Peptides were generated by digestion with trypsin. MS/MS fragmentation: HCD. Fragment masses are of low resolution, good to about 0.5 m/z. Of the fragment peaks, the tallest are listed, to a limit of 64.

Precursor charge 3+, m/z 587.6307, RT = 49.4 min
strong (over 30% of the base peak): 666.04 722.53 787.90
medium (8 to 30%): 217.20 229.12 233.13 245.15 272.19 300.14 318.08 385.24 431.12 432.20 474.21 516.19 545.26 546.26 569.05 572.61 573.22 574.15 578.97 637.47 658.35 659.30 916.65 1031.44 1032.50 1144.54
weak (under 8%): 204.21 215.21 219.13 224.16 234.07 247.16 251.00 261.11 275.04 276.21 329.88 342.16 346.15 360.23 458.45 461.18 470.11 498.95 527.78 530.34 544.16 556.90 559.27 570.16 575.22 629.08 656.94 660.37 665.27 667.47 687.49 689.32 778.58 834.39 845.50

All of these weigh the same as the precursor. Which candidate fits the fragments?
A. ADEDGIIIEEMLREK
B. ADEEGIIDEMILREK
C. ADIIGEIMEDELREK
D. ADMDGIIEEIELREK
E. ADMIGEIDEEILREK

E
Compare the matched b and y ions: 8 for A, 9 for B, 7 for C, 10 for D and 18 for E.

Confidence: 99%
Annotation: 432.20 is y3, 545.26 is y4, 658.35 is y5, 1031.44 is y8, 516.19 is y8++, 1144.54 is y9, 572.61 is y9++, 637.47 is y10++, 666.04 is y11++, 722.53 is y12++, 787.90 is y13++, 318.08 is b3, 431.12 is b4, 665.27 is b12++, 470.11 is b5-H2O, 1032.50 is y8 13C